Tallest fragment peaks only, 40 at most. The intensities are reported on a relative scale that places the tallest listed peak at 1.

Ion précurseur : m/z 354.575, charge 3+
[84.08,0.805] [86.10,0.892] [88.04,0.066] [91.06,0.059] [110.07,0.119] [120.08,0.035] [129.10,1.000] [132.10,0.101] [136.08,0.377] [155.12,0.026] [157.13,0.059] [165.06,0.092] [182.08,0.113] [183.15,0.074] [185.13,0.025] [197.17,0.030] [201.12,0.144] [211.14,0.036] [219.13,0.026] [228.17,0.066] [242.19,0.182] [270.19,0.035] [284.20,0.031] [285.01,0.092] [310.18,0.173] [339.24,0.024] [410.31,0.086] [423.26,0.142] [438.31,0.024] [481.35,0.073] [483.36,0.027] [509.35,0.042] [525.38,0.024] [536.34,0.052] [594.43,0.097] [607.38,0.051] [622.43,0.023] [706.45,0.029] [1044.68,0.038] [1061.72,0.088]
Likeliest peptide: KVKVAILKY [confident]
Explained intensity: 54%
Cleavages seen: 7 of 8
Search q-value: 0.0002
Neutral mass: 1060.703 Da
Annotation: [(84.08, "imm(K-17)"), (86.10, "imm(L/I)"), (136.08, "imm(Y)"), (182.08, "y1"), (211.14, "b2-17"), (228.17, "b2"), (284.20, "VAI internal"), (310.18, "y2"), (339.24, "b3-17"), (423.26, "y3"), (438.31, "b4-17"), (509.35, "b5-17"), (536.34, "y4"), (607.38, "y5"), (622.43, "b6-17"), (706.45, "y6"), (1061.72, "precursor")]

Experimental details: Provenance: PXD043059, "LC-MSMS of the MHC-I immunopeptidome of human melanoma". The material is from Homo sapiens. Conditions of this sample: extract: MHC class I immunoprecipitated peptides. The workflow contained no protease digestion step. Source instrument: orbitrap.